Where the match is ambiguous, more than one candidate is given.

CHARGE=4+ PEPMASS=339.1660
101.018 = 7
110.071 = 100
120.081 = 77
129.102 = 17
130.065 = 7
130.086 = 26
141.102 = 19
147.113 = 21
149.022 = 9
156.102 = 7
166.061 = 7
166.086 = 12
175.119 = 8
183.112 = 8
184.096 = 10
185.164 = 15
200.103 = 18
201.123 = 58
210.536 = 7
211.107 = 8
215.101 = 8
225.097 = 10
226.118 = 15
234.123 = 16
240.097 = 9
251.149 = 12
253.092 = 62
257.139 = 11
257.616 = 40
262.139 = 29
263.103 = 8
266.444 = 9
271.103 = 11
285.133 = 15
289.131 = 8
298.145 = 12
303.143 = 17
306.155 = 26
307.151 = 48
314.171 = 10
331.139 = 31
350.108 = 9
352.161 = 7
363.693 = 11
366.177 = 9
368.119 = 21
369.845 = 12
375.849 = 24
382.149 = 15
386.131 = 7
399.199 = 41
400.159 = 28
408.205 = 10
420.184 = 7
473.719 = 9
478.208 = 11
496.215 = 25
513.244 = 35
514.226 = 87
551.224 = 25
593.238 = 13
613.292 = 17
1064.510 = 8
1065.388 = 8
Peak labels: y1 = 147.113; y2 = 262.139; y3 = 399.199; y3^2 = 200.103; y4 = 514.226; y4^2 = 257.616; y5 = 613.292; y5^2 = 307.151; y6^2 = 363.693; y9^3 = 375.849; b3 = 366.177; b4 = 513.244; y1-18 = 129.102; y1-17 = 130.086; y4-18 = 496.215; y5-18^2 = 298.145; b2-18 = 211.107; a2 = 201.123; int VD = 215.101; int DH-28 = 225.097; int IH = 251.149; int DH = 253.092; int HF-28 = 257.139; int FD = 263.103; int HF = 285.133; int VDH = 352.161; int DHD = 368.119; int HFD = 400.159; immonium H = 110.071; immonium F = 120.081
Possible peptides:
1) DIHFDLVDHDK, probability 0.99
Modified residues: none
Elemental formula: C60H88N16O20
Observed mass: 1352.635 Da

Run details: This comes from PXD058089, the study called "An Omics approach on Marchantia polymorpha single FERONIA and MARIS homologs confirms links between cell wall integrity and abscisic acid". Biological source: Marchantia polymorpha. Experimental condition: run type: fraction series; material: thallus with rhizoids; pooled conditions: Tak-1, Tak-2, Mpfer-1, Mpmri-1; extract: strong cation exchange fractionation; fraction: SCX fraction 7. Cleavage enzyme: trypsin. These are HCD spectra acquired on Q Exactive Plus.